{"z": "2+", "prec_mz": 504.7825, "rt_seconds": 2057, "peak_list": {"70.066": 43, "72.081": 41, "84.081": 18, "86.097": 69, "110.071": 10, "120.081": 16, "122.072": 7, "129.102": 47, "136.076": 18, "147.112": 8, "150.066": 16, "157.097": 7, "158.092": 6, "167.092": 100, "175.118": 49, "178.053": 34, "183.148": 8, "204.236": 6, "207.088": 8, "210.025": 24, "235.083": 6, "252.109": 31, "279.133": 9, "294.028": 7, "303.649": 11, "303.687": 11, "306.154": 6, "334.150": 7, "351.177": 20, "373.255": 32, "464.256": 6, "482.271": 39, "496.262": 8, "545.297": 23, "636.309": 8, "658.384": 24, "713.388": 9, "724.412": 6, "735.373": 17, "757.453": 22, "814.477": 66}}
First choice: H[Carbamidomethyl]GVIGDVVR, likely; or [Carbamidomethyl]-HGVIGDVVR, unlikely
These differ only in where the modification sits.
Protein: Protein translocase subunit SecA (secA, A0AAW3N8D1)
Observed mass: 1007.550 Da
Identified fragments, taking the likeliest candidate:
mz,ion
175.118,y1
373.255,y3
545.297,y5
658.384,y6
757.453,y7
814.477,y8
252.109,b2
351.177,b3
464.256,b4
636.309,b6
735.373,b7
158.092,y1-NH3
167.092,a1
496.262,p-NH3²⁺
129.102,internal GV-CO
157.097,internal GV
72.081,Imm-V
86.097,Imm-L/I
110.071,Imm-H

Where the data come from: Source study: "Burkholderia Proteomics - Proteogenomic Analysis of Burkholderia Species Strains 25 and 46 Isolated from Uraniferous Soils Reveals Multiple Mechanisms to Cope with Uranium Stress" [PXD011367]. Sample source (organism): Burkholderia sp. H5.7(2011). Experimental condition: strain: SRS-46; genome: SAMN08567954; material: cells; treatment: uranyl nitrate; dose: 1000 µM uranium; time: 1 day; medium: 4 M medium with 0.04% yeast extract. The protein sample was treated with trypsin for digestion. Run on Q Exactive.